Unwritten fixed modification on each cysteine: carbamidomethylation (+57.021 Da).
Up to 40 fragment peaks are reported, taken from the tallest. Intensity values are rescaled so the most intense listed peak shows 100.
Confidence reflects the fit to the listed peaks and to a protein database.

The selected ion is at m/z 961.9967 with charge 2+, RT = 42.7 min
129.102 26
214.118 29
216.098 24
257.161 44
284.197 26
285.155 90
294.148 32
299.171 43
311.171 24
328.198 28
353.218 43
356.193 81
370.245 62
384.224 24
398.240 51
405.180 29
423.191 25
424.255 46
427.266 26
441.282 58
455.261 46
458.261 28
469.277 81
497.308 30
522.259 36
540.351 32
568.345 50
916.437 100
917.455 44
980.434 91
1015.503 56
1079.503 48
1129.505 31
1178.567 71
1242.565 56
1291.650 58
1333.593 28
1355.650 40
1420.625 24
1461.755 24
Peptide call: LAGGVAVLYVGANSEVEM(+15.99)K
Confidence: very strong, 99%
PTMs: oxidation on M18
Precursor mass error: -1.6 ppm
Bonds covered: 10 of 18
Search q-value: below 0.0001
Peaks accounted for: 294.148 [y2 +M(+15.99)K]; 423.191 [y3 +E]; 522.259 [y4 +V]; 980.434 [y9]; 1079.503 [y10 +V]; 1242.565 [y11 +Y]; 1355.650 [y12 +L]; 299.171 [b4]; 398.240 [b5 +V]; 469.277 [b6 +A]; 568.345 [b7 +V]; 129.102 [y1-H2O]; 405.180 [y3-H2O]; 458.261 [y4-CH4SO]; 916.437 [y9-CH4SO]; 1015.503 [y10-CH4SO]; 1178.567 [y11-CH4SO]; 1291.650 [y12-CH4SO]; 1461.755 [y14-CH4SO]; 370.245 [a5]; 441.282 [a6]; 540.351 [a7]; 214.118 [int GGV]; 284.197 [int AVL]; 285.155 [int AGGV]

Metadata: The biological source of the sample is Prevotella intermedia ATCC 25611 = DSM 20706. The sample: strain: ATCC 25611; medium: brain-heart infusion and tryptic soy broth with hemin, vitamin K and cysteine; time: 24 h growth. The proteins had been digested by trypsin. Which instrument? Orbitrap Fusion Lumos.